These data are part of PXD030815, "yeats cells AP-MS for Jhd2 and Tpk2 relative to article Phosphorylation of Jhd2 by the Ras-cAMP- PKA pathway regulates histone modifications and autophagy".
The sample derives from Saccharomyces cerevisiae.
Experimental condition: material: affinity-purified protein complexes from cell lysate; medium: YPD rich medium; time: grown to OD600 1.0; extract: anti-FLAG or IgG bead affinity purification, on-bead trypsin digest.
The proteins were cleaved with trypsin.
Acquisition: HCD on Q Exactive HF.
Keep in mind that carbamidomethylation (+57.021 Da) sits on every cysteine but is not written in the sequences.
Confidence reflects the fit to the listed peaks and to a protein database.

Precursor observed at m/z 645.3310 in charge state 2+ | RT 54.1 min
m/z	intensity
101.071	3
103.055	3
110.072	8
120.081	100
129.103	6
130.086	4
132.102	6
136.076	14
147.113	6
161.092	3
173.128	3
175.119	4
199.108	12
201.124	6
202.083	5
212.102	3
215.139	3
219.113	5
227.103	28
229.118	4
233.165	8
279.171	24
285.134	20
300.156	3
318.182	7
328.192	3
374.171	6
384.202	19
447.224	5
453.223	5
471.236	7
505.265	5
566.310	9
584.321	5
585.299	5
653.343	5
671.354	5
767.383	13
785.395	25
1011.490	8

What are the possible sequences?
FHVSISNPEFL (near certain, 99%)

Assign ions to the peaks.
120.081 is immonium F, 227.103 is PE internal, 785.395 is b7, 279.171 is y2, 285.134 is b2, 384.202 is b3, 767.383 is b7-H2O, 199.108 is PE-CO internal, 566.310 is b5-H2O, 1011.490 is b9, 110.072 is immonium H, 471.236 is b4, 201.124 is SI internal, 132.102 is y1, 374.171 is PEF internal, 584.321 is b5, 653.343 is b6-H2O, 453.223 is b4-H2O, 671.354 is b6, 505.265 is y4, 202.083 is SN internal, 212.102 is NP internal, 173.128 is SI-CO internal

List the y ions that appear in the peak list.
y1, y2 and y4.